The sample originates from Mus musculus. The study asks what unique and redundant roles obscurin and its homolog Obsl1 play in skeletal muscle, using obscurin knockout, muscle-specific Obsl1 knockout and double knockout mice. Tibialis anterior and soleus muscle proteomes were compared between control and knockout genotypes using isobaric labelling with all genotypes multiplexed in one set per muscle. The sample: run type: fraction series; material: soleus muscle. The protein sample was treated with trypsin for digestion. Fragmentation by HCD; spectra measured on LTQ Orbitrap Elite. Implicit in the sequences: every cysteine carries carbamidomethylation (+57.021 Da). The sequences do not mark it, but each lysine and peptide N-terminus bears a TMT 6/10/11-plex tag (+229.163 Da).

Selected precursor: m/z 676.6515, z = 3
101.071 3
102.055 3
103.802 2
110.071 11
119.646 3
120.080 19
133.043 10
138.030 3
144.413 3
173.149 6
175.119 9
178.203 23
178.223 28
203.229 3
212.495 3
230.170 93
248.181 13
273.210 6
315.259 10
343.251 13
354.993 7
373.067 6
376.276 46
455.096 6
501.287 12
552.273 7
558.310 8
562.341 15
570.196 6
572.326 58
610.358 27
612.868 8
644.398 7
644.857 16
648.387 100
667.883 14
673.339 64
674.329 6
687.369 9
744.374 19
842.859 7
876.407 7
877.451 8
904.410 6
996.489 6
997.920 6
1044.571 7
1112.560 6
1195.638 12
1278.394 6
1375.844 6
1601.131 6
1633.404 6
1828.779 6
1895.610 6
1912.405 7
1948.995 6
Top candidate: DGVGDACQGDFDADK
ID confidence: near certain, 99%
Calculated mass: 2026.9308 Da; Matched intensity: 37%; Bond coverage: 8 of 14; Observed mass: 2026.933 Da
Fragment annotation: 376.28 y1 | 562.34 y3 | 996.49 y7 | 501.29 b3 | 558.31 b4 | 673.34 b5 | 744.37 b6 | 904.41 b7 | 876.41 a7 | 101.07 Q immonium | 120.08 F immonium | 133.04 C(cam) immonium | 230.17 tag ion